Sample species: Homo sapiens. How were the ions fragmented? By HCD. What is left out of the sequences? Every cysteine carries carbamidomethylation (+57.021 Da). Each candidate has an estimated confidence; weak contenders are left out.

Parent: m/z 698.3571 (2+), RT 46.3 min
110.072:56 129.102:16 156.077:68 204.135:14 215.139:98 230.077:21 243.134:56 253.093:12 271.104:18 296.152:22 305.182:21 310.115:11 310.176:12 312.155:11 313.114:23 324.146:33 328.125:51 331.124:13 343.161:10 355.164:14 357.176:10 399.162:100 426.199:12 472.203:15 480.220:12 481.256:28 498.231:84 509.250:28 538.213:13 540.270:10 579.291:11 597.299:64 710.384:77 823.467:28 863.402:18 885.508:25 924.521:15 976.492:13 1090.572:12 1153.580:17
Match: LENDTLLVVAGDH
Posterior probability: 0.99
Next best: none close
PTMs: none
Chemical formula: C60H98N16O22
Calculated monoisotopic mass: 1394.7042 Da
Intensity explained: 74%
Backbone bonds with an ion: 11 of 12
From protein: GPI ethanolamine phosphate transferase 3, catalytic subunit (PIGO, Q8TEQ8)
Protein positions: 266-278
Neutral mass: 1394.700 Da
Stretches of unproven order: L1-E2
Fragment matches: y1 at 156.08, y2 at 271.10, y3 at 328.13, y4 at 399.16, y5 at 498.23, y6 at 597.30, y7 at 710.38, y8 at 823.47, y9 at 924.52, y11 at 1153.58, b2 at 243.13, b3 at 357.18, b4 at 472.20, y2-H2O at 253.09, y3-H2O at 310.12, y5-H2O at 480.22, y6-H2O at 579.29, a2 at 215.14, internal ND at 230.08, internal NDT-H2O at 313.11, internal NDT at 331.12, internal VAGD at 343.16, immonium H at 110.07